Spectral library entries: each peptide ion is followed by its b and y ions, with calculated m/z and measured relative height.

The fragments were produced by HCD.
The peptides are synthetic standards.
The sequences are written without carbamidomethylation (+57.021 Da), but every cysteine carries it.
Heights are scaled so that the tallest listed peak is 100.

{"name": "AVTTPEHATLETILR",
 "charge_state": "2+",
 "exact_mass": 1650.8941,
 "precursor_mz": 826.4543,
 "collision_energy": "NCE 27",
 "data": [[640.354, 100, "y11(2+)"], [1279.700, 66, "y11"], [741.402, 47, "y13(2+)"], [690.878, 35, "y12(2+)"], [916.546, 23, "y8"], [845.509, 19, "y7"], [1053.605, 17, "y9"], [527.306, 15, "y9(2+)"], [171.113, 10, "b2"], [272.160, 9, "b3"], [502.335, 8, "y4"], [736.362, 8, "b7"], [807.400, 8, "b8"], [175.119, 6, "y1"], [790.936, 6, "y14(2+)"], [744.461, 5, "y6"], [1182.648, 5, "y10"], [1380.748, 5, "y12"], [1481.796, 5, "y13"], [1150.574, 4, "b11"], [288.203, 2, "y2"], [373.208, 2, "b4"], [908.447, 2, "b9"], [1021.531, 2, "b10"]]}

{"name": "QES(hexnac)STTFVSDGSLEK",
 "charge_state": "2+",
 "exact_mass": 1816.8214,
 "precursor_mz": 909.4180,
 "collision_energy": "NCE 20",
 "data": [[735.352, 100, "y7"], [834.420, 49, "y8"], [981.489, 42, "y9"], [258.108, 36, "b2"], [1082.536, 24, "y10"], [533.293, 17, "y5"], [1183.584, 13, "y11"], [648.320, 7, "y6"], [1560.728, 6, "y13"], [147.113, 5, "y1"], [276.155, 3, "y2"]]}

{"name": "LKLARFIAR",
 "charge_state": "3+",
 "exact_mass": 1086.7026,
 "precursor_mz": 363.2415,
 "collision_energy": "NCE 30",
 "data": [[423.769, 100, "y7(2+)"], [487.817, 69, "y8(2+)"], [367.227, 12, "y6(2+)"], [175.119, 9, "y1"], [506.309, 5, "y4"], [246.156, 2, "y2"], [359.240, 2, "y3"], [242.186, 1, "b2"], [331.708, 1, "y5(2+)"]]}

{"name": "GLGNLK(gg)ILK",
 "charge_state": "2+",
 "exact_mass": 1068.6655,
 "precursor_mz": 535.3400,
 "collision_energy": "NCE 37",
 "data": [[899.567, 100, "y7"], [615.419, 69, "y4"], [147.113, 65, "y1"], [171.113, 61, "b2"], [260.197, 46, "y2"], [373.281, 44, "y3"], [728.503, 37, "y5"], [842.546, 24, "y6"], [228.134, 17, "b3"], [342.177, 10, "b4"], [455.261, 8, "b5"], [697.399, 6, "b6"], [364.755, 4, "y5(2+)"], [421.777, 4, "y6(2+)"], [810.483, 4, "b7"], [450.287, 2, "y7(2+)"], [506.829, 2, "y8(2+)"], [923.567, 1, "b8"]]}

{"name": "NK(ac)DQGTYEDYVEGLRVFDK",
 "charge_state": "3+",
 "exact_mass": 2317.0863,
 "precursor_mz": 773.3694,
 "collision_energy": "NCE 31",
 "data": [[285.156, 100, "b2"], [963.526, 92, "y8"], [1017.476, 81, "y17(2+)"], [834.483, 66, "y7"], [895.933, 62, "y15(2+)"], [816.899, 49, "y13(2+)"], [1340.684, 44, "y11"], [1062.594, 42, "y9"], [1225.658, 41, "y10"], [147.113, 35, "y1"], [613.332, 32, "y10(2+)"], [959.963, 30, "y16(2+)"], [1469.727, 26, "y12"], [664.378, 15, "y5"], [867.423, 15, "y14(2+)"], [262.140, 14, "y2"], [735.367, 14, "y12(2+)"], [400.183, 12, "b3"], [1632.790, 11, "y13"], [417.745, 9, "y7(2+)"], [670.846, 9, "y11(2+)"]]}

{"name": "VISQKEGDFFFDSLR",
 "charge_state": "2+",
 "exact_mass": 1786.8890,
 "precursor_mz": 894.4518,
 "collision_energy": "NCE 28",
 "data": [[788.376, 100, "y13(2+)"], [1232.558, 59, "y10"], [1103.516, 49, "y9"], [375.235, 31, "y3"], [931.467, 31, "y7"], [213.160, 26, "b2"], [680.830, 24, "y11(2+)"], [1360.653, 24, "y11"], [685.388, 21, "b6"], [844.918, 14, "y14(2+)"], [857.436, 14, "b8"], [744.859, 12, "y12(2+)"], [637.330, 11, "y5"], [784.399, 11, "y6"], [490.262, 9, "y4"], [1575.744, 9, "y13"], [175.119, 8, "y1"], [428.250, 8, "b4"], [556.345, 8, "b5"], [1046.494, 7, "y8"], [300.192, 6, "b3"], [1413.668, 6, "b12"], [1488.712, 4, "y12"], [742.409, 3, "b7"], [1151.573, 3, "b10"], [1004.505, 2, "b9"], [288.203, 1, "y2"], [1298.642, 1, "b11"]]}

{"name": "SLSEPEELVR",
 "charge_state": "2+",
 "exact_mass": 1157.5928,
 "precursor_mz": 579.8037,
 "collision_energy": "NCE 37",
 "data": [[742.409, 100, "y6"], [201.123, 57, "b2"], [958.484, 53, "y8"], [371.708, 38, "y6(2+)"], [175.119, 25, "y1"], [516.314, 21, "y4"], [288.155, 13, "b3"], [387.271, 13, "y3"], [645.357, 11, "y5"], [871.452, 9, "y7"], [274.187, 6, "y2"]]}